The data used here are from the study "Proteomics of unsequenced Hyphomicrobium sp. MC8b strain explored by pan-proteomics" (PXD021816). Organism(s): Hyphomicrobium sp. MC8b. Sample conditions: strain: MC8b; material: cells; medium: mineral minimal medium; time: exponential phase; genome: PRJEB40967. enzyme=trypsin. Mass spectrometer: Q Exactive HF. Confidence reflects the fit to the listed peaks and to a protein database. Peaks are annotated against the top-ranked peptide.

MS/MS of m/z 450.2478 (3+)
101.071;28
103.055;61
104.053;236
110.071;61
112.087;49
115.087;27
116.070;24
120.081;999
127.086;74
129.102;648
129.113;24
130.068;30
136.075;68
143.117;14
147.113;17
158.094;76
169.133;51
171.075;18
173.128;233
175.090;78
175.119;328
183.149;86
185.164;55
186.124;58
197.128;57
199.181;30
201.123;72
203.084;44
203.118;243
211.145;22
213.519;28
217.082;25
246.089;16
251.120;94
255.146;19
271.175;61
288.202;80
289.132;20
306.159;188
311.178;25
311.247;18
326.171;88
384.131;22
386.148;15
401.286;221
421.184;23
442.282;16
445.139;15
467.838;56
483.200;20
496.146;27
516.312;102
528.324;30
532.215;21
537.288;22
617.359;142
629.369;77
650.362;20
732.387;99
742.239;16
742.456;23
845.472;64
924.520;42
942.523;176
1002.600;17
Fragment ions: y1 175.119, y2 288.202, y3 401.286, y4 516.312, y7 845.472, y8 942.523, y1-17 158.094, y2-17 271.175, y8-18 924.520, a2 251.120, internal-PL-28 183.149, internal-PL 211.145, internal-DT 217.082, internal-PLD 326.171, imm M 104.053, imm R-17 112.087, imm F 120.081, imm R 129.113
Best match: FMKPLDTDLIR
Match confidence: 99%
Monoisotopic mass: 1347.7221 Da | Matched intensity: 48% | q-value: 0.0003 | Precursor neutral mass: 1347.722 Da | Residues whose order the peaks leave open: F1-K3, L5-T7